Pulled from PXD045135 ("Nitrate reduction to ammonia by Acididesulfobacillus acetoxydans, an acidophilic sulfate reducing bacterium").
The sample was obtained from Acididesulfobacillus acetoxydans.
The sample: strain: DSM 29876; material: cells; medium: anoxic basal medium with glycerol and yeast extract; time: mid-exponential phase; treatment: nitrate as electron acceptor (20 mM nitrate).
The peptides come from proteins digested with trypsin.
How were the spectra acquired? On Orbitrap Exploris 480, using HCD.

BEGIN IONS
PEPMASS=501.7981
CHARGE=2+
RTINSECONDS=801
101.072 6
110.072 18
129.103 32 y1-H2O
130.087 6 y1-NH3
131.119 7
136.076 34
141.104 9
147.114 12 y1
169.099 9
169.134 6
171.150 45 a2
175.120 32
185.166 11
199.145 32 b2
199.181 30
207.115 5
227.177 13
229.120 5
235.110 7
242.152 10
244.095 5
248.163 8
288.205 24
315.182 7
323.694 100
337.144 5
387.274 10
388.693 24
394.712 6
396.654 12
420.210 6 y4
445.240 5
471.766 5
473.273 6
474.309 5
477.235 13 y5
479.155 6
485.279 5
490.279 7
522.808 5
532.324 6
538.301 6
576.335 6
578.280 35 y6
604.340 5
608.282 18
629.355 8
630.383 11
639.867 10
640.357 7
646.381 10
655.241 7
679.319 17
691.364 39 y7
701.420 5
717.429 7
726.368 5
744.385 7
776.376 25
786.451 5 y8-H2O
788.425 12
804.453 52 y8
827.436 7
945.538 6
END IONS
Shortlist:
1. VVILTGSGEK: firm
Formula: C44H79N11O15
Precursor error: +5.9 ppm
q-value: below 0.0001
Protein match: short-chain-enoyl-CoA hydratase (DEACI_2589, A0A8S0W3R2)
Protein positions: 52-61
Organism: Acididesulfobacillus acetoxydans